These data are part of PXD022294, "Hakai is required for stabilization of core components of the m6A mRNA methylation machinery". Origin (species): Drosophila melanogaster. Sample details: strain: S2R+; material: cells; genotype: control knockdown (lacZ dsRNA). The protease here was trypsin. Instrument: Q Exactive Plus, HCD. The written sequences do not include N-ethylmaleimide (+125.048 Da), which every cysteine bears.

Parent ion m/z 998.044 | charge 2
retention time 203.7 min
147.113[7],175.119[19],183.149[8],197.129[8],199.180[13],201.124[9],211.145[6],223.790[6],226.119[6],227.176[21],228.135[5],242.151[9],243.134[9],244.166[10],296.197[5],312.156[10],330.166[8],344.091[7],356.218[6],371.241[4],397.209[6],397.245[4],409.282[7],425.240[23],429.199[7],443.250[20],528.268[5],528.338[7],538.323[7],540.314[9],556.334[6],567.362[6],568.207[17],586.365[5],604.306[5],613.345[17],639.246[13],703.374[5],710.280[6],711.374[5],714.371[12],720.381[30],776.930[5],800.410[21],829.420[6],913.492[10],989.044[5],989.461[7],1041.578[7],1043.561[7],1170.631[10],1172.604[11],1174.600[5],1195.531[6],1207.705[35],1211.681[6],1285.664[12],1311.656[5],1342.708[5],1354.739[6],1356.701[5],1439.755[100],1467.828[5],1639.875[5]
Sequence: ILESLPGIETLTDYRFK (almost certain)
Mods: none; Chemical formula: C92H147N21O28; Matched intensity: 53%; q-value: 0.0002; Protein's organism: Drosophila melanogaster
Labelled peaks:
147.113  y1
613.345  y4
829.420  y6
1043.561  y8
1172.604  y9
1342.708  y11
1439.755  y12
720.381  y12++
776.930  y13++
1639.875  y14
227.176  b2
356.218  b3
443.250  b4
556.334  b5
711.374  y12-H2O++
425.240  b4-H2O
538.323  b5-H2O
199.180  a2
528.338  a5
989.044  precursor-H2O++
183.149  int(LP-CO)
201.124  int(SL)
211.145  int(LP)
243.134  int(LE)
312.156  int(LES-H2O)
330.166  int(LES)
397.209  int(PGIE)